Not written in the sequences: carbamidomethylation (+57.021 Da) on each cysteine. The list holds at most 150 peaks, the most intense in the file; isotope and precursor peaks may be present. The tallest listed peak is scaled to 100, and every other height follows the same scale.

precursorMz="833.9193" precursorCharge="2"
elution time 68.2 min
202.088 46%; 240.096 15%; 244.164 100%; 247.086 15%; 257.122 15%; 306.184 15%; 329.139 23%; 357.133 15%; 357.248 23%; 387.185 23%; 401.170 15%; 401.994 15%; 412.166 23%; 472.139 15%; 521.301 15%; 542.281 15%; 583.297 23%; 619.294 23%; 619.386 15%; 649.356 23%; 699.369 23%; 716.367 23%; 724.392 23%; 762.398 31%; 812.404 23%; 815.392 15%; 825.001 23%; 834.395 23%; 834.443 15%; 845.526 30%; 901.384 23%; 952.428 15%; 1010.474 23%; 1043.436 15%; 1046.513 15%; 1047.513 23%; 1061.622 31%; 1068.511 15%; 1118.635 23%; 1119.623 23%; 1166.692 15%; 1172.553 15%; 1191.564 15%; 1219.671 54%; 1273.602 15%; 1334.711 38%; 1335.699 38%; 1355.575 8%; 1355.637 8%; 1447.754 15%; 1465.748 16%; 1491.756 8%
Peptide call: SNMDTGTDIIVYLPK (prob. 99%)
Modifications: none
Elemental formula: C73H119N17O25S
Precursor mass error: -2.6 ppm
Matched intensity: 29%
Cleavages seen: 8 of 14
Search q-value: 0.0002
Protein: Serpin domain-containing protein (GSONMT00019444001, A0A060Y985)
Location: 153-167
Organism: Oncorhynchus mykiss
Measured neutral mass: 1665.824 Da
Residues the ladder does not order: S1-N2, T7-I10, V11-Y12, P14-K15
Matched peaks:
- y2, 244.164
- y3, 357.248
- int. GTDI, 387.185
- y5, 619.386
- y9, 1061.622
- y10, 1118.635
- y11, 1219.671
- y12, 1334.711
- y13-H2O, 1447.754
- y13, 1465.748

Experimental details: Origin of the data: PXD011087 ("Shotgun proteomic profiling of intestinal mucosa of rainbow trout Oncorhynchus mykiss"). This one is from Oncorhynchus mykiss. Conditions of this sample: material: posterior intestinal mucosa; treatment: Yersinia ruckeri biotype 1 (CSF007-82) bath exposure; time: 3 days post exposure; extract: FASP tryptic digest. Cleavage enzyme: trypsin. The spectra were recorded on TripleTOF 5600.